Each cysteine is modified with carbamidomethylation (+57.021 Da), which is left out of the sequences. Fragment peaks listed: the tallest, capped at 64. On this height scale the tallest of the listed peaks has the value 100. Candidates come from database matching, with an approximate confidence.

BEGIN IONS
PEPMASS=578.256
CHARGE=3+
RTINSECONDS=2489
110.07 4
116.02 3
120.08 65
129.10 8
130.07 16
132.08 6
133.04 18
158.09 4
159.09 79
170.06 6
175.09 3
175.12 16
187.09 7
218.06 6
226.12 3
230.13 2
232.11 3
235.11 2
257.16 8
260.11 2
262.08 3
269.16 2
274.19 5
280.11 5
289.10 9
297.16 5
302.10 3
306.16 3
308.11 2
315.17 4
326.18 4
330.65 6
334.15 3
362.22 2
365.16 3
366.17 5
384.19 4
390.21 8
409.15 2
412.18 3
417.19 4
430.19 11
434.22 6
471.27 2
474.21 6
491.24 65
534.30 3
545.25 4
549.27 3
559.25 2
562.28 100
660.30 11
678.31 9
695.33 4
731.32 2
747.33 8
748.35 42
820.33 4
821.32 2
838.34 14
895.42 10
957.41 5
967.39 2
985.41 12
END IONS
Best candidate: KGEDFTCFWAGCVR
Confidence: secure
Modifications: only the fixed ones
Elemental formula: C76H109N21O22S2
Calculated monoisotopic mass: 1731.7497 Da
Intensity explained: 84%
Cleavages seen: 10 of 13
Neutral mass: 1731.746 Da
Explained peaks:
y1 +R	175.12
y2 +V	274.19
y3 +C	434.22
y4 +G	491.24
y5 +A	562.28
y6 +W	748.35
y7 +F	895.42
b3 +KGE	315.17
b4 +D	430.19
b6 +FT	678.31
b7 +C	838.34
b8 +F	985.41
y1-NH3	158.09
y2-NH3	257.16
y3-NH3	417.19
y4-NH3	474.21
y5-NH3	545.25
y6-NH3	731.32
y6-NH3(2+)	366.17
b3-H2O	297.16
b4-H2O	412.18
b5-H2O	559.25
b6-H2O	660.30
b6-H2O(2+)	330.65
b7-H2O	820.33
b8-H2O	967.39
a8	957.41
int(GC)	218.06
int(CV-CO)	232.11
int(CV)	260.11
int(TC)	262.08
int(CF-CO)	280.11
int(AGC)	289.10
int(GED)	302.10
int(CF)	308.11
int(FTC)	409.15
Imm-F	120.08
Imm-C(cam)	133.04
Imm-W	159.09

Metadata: Sample details: run type: standard. Peptides were fragmented with HCD. Source: synthetic peptides.